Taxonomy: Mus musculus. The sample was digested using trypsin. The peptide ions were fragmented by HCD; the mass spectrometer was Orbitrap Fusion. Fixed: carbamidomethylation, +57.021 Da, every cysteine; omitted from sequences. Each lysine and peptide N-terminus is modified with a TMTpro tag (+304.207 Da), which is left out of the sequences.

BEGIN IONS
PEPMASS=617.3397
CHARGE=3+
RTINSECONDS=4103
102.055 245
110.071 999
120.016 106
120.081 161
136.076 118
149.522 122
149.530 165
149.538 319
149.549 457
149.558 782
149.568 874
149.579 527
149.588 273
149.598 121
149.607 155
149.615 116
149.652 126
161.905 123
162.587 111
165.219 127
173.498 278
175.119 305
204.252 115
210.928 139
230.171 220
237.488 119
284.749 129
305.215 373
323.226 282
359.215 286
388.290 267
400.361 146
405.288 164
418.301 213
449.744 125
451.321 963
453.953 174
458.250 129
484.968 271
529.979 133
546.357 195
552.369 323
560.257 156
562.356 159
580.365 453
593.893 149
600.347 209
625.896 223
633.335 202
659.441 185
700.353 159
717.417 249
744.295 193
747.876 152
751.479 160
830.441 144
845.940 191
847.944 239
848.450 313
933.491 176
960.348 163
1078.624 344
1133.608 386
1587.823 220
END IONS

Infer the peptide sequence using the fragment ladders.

The uncharged mass of the precursor at m/z 617.3397 (3+) is 1848.997 Da.

Beginning at water plus a proton (19.018), read the y ions from the C-terminus:
y1 451.321: +432.303 = K(+304.21)
y2 580.365: +129.044 = perhaps E
y3 717.417: +137.052 = H
y5 933.491: +216.074 = a gap that could be D + T, or E + S
Interval from the last y ion to the full peptide (MH+): 916.51 = a stretch that the mass alone does not identify

The b ladder begins at 1.007 (a proton) and is read from the N-terminus:
b1 418.301: +417.294 = L/I with the terminal +304.21
b2 546.357: +128.056 = Q
b3 659.441: +113.084 = L/I
b(n) 1133.608: +474.167 = a stretch that the mass alone does not identify
Last b ion to whole peptide (MH+, less water): 698.39 = a stretch that the mass alone does not identify

From b 659.441, y 933.491 and the neutral mass: 258.08 = perhaps E + E

Combined: LQL[258.08][216.074]H[129.044]K. These steps give only the mass of each gap. Each L may be isoleucine.

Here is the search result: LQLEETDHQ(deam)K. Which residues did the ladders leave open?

258.08 Da is EE, whose residues add up to 258.085.
216.074 Da is TD, whose residues add up to 216.075.
129.044 Da is Q(deam), whose residues add up to 129.043.
The whole peptide comes to 1849.008 Da, against 1848.997 measured.

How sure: 0.99
Peak assignments:
| m/z | ion |
|---|---|
| 451.321 | y1 +K |
| 580.365 | y2 +Q(deam) |
| 717.417 | y3 +H |
| 359.215 | y3^2 |
| 933.491 | y5 +TD |
| 418.301 | b1 +L |
| 546.357 | b2 +Q |
| 659.441 | b3 +L |
| 1133.608 | b7 |
| 700.353 | b9^2 +HQ(deam) |
| 562.356 | y2-H2O |
| 458.250 | y5-H2O^2 |
| 102.055 | immonium E |
| 110.071 | immonium H |
| 305.215 | tag ion |